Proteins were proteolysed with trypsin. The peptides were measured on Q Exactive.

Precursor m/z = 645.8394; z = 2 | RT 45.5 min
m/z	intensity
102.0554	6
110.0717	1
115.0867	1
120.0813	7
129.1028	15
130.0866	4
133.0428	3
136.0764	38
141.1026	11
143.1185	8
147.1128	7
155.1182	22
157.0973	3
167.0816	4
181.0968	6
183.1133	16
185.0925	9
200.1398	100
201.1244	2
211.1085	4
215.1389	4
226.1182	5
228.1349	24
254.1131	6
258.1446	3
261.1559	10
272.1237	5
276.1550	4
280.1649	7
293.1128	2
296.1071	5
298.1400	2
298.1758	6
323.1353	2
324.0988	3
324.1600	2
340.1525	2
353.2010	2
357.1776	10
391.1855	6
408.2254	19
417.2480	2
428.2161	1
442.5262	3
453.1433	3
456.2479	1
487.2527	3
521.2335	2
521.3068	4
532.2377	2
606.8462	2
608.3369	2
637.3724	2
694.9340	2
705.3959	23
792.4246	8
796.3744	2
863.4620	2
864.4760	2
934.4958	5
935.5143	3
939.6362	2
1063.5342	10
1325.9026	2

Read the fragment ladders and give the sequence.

With m/z 645.8394 and charge 2+, the precursor has a neutral mass of 1289.664 Da.

In the y series, reading runs from the C-terminus and begins at water plus a proton (19.018):
y1 147.1128: +128.0950 = K
y2 261.1559: +114.0431 = N
y3 408.2254: +147.0695 = F
y4 521.3068: +113.0814 = L/I
y5 608.3369: +87.0301 = S
y6 705.3959: +97.0590 = P
y7 792.4246: +87.0287 = S
y8 863.4620: +71.0374 = A
y9 934.4958: +71.0338 = A
y10 1063.5342: +129.0384 = E
Final y -> MH+: 227.14 = a mass that would fit A + R, or L/I + N, or Q + V

b ladder (N-terminus first), start = proton (1.007):
b2 228.1349: +227.1276 = a mass that would fit A + R, or L/I + N, or Q + V
b3 357.1776: +129.0427 = E
b4 428.2161: +71.0385 = A

From these steps alone: {227.1276}EAASPSLFNK. L = Leu or Ile.

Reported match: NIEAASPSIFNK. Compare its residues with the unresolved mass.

227.1276 Da is NI, whose residues add up to 227.127.
Whole peptide: calculated 1289.662 Da, measured 1289.664.

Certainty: 0.99
What each peak is: 102.0554 is E immonium, 120.0813 is F immonium, 129.1028 is y1-18, 130.0866 is y1-17, 147.1128 is y1, 157.0973 is int SP-28, 167.0816 is int SP-18, 183.1133 is int SI-18, 185.0925 is int SP, 200.1398 is a2, 201.1244 is int SI, 211.1085 is b2-17, 228.1349 is b2, 254.1131 is int EAA-18, 261.1559 is y2, 272.1237 is int EAA, 280.1649 is int PSI-18, 298.1758 is int PSI, 340.1525 is b3-17, 353.2010 is y6^2, 357.1776 is b3, 408.2254 is y3, 428.2161 is b4, 521.3068 is y4, 608.3369 is y5, 705.3959 is y6, 792.4246 is y7, 863.4620 is y8, 934.4958 is y9, 1063.5342 is y10